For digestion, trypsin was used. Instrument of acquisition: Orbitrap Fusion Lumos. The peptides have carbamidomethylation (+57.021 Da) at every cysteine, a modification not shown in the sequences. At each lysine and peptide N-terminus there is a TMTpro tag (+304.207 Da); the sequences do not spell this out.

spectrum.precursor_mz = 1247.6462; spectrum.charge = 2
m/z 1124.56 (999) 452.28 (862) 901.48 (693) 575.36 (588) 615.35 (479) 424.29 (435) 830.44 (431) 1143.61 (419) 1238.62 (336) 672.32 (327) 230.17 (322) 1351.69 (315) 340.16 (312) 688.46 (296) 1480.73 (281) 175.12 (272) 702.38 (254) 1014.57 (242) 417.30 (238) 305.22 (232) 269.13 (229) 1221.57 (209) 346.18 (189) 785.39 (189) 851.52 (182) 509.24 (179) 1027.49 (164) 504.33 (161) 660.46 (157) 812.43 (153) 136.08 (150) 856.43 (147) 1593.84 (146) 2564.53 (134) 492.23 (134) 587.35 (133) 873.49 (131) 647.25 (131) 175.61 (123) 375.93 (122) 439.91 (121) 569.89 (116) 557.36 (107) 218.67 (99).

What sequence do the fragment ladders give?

The uncharged mass of the precursor at m/z 1247.6462 (2+) is 2493.278 Da.

y series, read from the C-terminus, beginning at water plus a proton (19.018):
y1 175.12: +156.10 = R
y3 346.18: +171.06 = a gap consistent with G + N
y4 509.24: +163.06 = Y
y5 672.32: +163.08 = Y
y6 785.39: +113.07 = L/I
y7 856.43: +71.04 = A
y9 1027.49: +171.06 = a gap consistent with G + N
y10 1124.56: +97.07 = P
y12 1351.69: +227.13 = a gap consistent with A + R, or L/I + N, or Q + V
y13 1480.73: +129.04 = E
Whole peptide (MH+) minus the last y ion: 1013.56 = a gap, not read here

The b-ion series, read from the N-terminus, with a start of 1.007 (one proton):
b1 452.28: +451.27 = F with the terminal +304.21
b2 615.35: +163.07 = Y
b3 702.38: +87.03 = S
b4 830.44: +128.06 = Q
b5 901.48: +71.04 = A
b6 1014.57: +113.09 = L/I
b7 1143.61: +129.04 = E

Together the steps give FYSQALE(227.13 Da)P(171.06 Da)ALYY(171.06 Da)R, with each open stretch written as its mass. L is written for L/I.

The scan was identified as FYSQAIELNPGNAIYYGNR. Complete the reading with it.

LN weighs 227.127, for the gap of 227.13.
GN weighs 171.064, for the gap of 171.06.
GN weighs 171.064, for the gap of 171.06.
Calculated mass 2493.261 Da; observed 2493.278 Da.

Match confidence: very strong, 99%
Marked peaks:
- 136.08: Imm-Y
- 175.12: y1
- 269.13: internal NPG
- 305.22: intact tag
- 340.16: internal PGNA
- 346.18: y3
- 424.29: a1
- 452.28: b1
- 492.23: y4-NH3
- 509.24: y4
- 587.35: a2
- 615.35: b2
- 672.32: y5
- 702.38: b3
- 785.39: y6
- 812.43: b4-H2O
- 830.44: b4
- 856.43: y7
- 873.49: a5
- 901.48: b5
- 1014.57: b6
- 1027.49: y9
- 1124.56: y10
- 1143.61: b7
- 1221.57: y11-NH3
- 1238.62: p-H2O²⁺
- 1351.69: y12
- 1480.73: y13